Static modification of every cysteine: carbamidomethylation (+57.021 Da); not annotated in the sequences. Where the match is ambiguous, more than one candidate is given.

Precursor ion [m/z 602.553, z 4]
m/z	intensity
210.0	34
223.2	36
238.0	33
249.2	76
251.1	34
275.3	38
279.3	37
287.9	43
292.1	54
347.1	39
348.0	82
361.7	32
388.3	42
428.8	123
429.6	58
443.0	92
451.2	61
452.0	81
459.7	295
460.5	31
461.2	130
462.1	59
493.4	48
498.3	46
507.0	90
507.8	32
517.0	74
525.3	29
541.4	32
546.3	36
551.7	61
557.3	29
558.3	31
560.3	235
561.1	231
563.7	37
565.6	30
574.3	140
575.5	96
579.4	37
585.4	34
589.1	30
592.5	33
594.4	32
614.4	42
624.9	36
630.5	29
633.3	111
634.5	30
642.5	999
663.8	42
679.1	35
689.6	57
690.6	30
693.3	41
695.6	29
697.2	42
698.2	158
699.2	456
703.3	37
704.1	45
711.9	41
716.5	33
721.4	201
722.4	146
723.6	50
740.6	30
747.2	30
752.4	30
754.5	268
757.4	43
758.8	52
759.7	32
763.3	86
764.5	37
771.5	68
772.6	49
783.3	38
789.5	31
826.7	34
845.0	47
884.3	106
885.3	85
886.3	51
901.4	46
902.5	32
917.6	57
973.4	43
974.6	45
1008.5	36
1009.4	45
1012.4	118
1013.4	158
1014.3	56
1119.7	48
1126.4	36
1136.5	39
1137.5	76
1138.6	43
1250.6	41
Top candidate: CYHIFYQIYSDFRPELKK
Certainty: almost certain
PTMs: only the fixed ones; Calculated mass: 2406.1831 Da; Intensity explained: 19%; From protein: Myosin-4 (unc-54, P02566); Species: Caenorhabditis elegans; Precursor neutral mass: 2406.183 Da
Peak labels:
560.3: y9^2
721.4: b5
698.2: y11^2
574.3: b4
461.2: b3
1012.4: b7
884.3: b6
443.0: b6^2
507.0: b7^2
1119.7: y9
614.4: y5
388.3: y3
275.3: y2
703.3: b5-18

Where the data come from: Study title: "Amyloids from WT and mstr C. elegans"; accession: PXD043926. Organism(s): Caenorhabditis elegans. Experimental condition: strain: N2; genotype: wild type; material: whole worms; time: young adult; extract: amyloid enrichment (water-recovered, NaCl-precipitated insoluble fraction). Digestion of the proteins employed trypsin. Mass spectrometer: Orbitrap Fusion Lumos. Fragmentation method: HCD. Fragments were measured at unit resolution, so match them within 0.5 m/z.